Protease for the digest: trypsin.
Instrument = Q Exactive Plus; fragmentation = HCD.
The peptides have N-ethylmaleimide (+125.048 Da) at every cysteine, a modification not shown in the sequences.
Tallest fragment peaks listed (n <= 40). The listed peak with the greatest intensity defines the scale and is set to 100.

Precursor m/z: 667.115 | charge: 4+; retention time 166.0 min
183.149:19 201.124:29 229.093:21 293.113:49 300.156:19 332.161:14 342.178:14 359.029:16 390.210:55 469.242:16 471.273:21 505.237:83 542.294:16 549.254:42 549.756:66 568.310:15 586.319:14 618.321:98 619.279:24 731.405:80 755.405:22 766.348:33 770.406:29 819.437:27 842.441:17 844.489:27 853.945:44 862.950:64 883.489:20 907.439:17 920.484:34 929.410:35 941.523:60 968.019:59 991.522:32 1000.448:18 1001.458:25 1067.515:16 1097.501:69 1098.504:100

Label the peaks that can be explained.
390.210 is y3 +SQR, 505.237 is y4 +D, 618.321 is y5 +L, 731.405 is y6 +L, 844.489 is y7 +L, 471.273 is y8^2 +P, 842.441 is y14^2, 542.294 is b5, 770.406 is b7 +LD, 883.489 is b8 +L, 755.405 is b13^2, 819.437 is b14^2 +Q, 862.950 is b15^2 +S, 968.019 is b17^2 +PL, 853.945 is b15-18^2

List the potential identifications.
KQADVLDLVNRQEQSPLLLDSQR (99%)

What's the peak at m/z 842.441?
The m/z 842.441 peak is y14^2, meaning the last 14 residues (NRQEQSPLLLDSQR), charge 2+.